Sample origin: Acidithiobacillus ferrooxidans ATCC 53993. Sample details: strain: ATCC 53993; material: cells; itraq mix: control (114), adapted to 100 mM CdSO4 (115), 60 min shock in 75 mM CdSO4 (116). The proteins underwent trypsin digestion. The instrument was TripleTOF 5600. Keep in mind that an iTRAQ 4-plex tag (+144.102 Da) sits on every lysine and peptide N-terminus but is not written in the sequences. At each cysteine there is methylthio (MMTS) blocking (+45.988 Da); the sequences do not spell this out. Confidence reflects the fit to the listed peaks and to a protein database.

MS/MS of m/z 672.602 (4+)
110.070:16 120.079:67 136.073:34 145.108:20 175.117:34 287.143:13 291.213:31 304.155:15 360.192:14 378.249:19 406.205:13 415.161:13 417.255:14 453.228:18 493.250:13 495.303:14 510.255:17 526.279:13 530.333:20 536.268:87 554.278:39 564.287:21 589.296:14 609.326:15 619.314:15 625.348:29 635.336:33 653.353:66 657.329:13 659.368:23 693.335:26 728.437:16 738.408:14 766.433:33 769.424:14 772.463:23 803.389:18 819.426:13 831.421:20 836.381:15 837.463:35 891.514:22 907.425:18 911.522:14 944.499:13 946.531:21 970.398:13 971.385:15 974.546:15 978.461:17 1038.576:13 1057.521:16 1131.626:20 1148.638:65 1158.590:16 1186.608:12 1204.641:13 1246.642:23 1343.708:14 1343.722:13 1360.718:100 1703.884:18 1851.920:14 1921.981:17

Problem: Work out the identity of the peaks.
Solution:
175.117 y1 +R
530.333 y4 +LIE
659.368 y5 +E
772.463 y6 +I
1148.638 y9 +GYR
1360.718 y11 +PD
1703.884 y14 +VED
1921.981 y16 +AF
453.228 b3 +HGN
554.278 b4 +T
653.353 b5 +V
766.433 b6 +I
837.463 b7 +A
911.522 y7-NH3
1131.626 y9-NH3
1246.642 y10-NH3
1343.708 y11-NH3
536.268 b4-H2O
635.336 b5-H2O
625.348 a5
110.070 immonium H
120.079 immonium F
136.073 immonium Y
145.108 cleaved tag

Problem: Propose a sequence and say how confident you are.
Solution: {"HGNTVIAFVEDPDGYRIELIER": "confident"}

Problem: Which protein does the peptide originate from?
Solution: lactoylglutathione lyase (gloA, A0A2W1KTP5), residues 105 to 126.

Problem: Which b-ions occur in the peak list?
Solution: b3, b4, b5, b6 and b7.